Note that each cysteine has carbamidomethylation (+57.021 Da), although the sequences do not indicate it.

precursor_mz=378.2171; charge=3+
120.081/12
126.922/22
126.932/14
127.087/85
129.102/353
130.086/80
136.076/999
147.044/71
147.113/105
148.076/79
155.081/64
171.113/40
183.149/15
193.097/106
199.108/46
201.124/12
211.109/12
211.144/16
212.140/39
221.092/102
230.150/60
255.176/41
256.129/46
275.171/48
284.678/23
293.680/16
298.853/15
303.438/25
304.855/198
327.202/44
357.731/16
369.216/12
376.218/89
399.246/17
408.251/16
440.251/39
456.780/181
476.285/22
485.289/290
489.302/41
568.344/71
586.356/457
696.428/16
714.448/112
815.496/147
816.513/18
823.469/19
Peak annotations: 136.076 [Imm-Y], 586.356 [y6], 129.102 [y1-H2O], 485.289 [y10^2], 304.855 [y9^3], 456.780 [y9^2], 815.496 [y8], 714.448 [y7], 193.097 [a2], 147.113 [y1], 221.092 [b2], 376.218 [y4], 127.087 [int(GP-CO)], 130.086 [y1-NH3], 568.344 [y6-H2O], 155.081 [int(GP)], 230.150 [int(TK)], 275.171 [y3], 199.108 [int(PT)], 256.129 [int(GPT)], 327.202 [int(PTK)], 489.302 [y5], 171.113 [int(PT-CO)], 212.140 [int(TK-H2O)], 440.251 [int(PLTGA)], 284.678 [y6-H2O^2], 476.285 [y10-H2O^2], 399.246 [y8-H2O^2], 293.680 [y6^2], 211.144 [int(PL)], 408.251 [y8^2], 357.731 [y7^2], 183.149 [int(PL-CO)], 201.124 [y2-NH3]
Interpretation: YGPTKPLTGAK, probability 0.99
Formula: C52H85N13O15 | Precursor mass error: +0.6 ppm | Bond coverage: 9 of 10 | Protein: Adenosylhomocysteinase (ahcy-b, A0A2B4SSI8) | Location: 41-51 | Taxon: Stylophora pistillata | Observed mass: 1131.629 Da | Residues the ladder does not order: G9-A10

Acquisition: The proteins were cleaved with trypsin. Fragmentation: HCD.